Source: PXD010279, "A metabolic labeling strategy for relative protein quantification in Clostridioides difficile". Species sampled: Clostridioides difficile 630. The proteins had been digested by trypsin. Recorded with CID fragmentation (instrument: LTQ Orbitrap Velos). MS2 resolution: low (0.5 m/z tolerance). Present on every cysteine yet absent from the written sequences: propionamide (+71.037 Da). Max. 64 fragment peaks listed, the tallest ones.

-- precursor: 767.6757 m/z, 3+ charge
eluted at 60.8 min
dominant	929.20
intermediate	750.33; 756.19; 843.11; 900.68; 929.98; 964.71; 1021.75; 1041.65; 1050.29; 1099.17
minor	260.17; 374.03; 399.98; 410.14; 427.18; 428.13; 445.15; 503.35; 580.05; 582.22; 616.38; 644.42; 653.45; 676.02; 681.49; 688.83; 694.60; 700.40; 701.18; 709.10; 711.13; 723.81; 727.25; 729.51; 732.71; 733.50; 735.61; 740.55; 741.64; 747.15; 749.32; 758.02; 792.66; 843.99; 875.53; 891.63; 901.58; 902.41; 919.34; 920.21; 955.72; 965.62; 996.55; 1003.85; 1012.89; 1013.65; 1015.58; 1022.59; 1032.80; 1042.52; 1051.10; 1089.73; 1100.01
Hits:
* DSGNAGDTYDFSPLKNDEDIK (near certain)
Formula: C97H145N25O40 | Monoisotopic mass: 2300.0081 Da | Precursor error: -1.2 ppm | Matched intensity: 60% | Bond coverage: 10 of 20 | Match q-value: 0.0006 | Protein: Alpha-mannosidase (CD630_30120, Q184K1) | Location: 515-535 | Precursor neutral mass: 2300.005 Da
Explained peaks:
b4: 374.03
b5-NH3: 428.13
b5: 445.15
y10++: 580.05
y11-H2O++: 644.42
y11++: 653.45
y12++: 711.13
y20+++: 729.51
y13++: 792.66
y14++: 843.11
y15++: 900.68
y16++: 929.20
y17++: 964.71
y18++ or b19++: 1021.75
y19++: 1050.29